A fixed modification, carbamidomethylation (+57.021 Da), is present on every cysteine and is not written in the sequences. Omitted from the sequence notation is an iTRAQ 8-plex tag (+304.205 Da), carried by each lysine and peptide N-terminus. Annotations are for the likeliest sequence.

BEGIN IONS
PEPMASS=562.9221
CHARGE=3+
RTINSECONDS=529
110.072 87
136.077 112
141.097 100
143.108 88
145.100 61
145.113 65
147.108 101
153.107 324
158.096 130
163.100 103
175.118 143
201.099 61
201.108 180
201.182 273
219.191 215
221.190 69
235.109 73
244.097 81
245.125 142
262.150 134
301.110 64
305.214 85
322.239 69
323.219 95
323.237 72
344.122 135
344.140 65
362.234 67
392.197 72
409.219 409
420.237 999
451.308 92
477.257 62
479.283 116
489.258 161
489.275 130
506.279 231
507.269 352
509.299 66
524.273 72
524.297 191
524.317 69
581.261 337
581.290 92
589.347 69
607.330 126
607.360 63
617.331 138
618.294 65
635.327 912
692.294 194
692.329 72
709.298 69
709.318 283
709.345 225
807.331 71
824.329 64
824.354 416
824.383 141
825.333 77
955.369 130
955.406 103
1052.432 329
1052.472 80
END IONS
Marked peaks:
- 175.118: y1
- 262.150: y2
- 409.219: y3
- 581.261: y5
- 709.318: y6
- 824.354: y7
- 955.406: y8
- 1052.432: y9
- 420.237: b1
- 507.269: b2
- 635.327: b3
- 245.125: y2-NH3
- 392.197: y3-NH3
- 692.294: y6-NH3
- 807.331: y7-NH3
- 489.258: b2-H2O
- 618.294: b3-NH3
- 479.283: a2
- 607.330: a3
- 305.214: tag ion
Candidate: DSQPMDQGDFSR
Estimated probability: 99%
Error: -10.5 ppm; Bond coverage: 10 of 11; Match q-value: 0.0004; Residues the ladder does not order: G8-D9

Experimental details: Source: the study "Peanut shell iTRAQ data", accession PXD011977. Source species: Arachis hypogaea. Recorded for this sample: run type: fraction series; material: shell; extract: high-pH reversed-phase peptide fraction; itraq channels: mixed treatment conditions. The sample was digested using trypsin. Data were collected on TripleTOF 5600.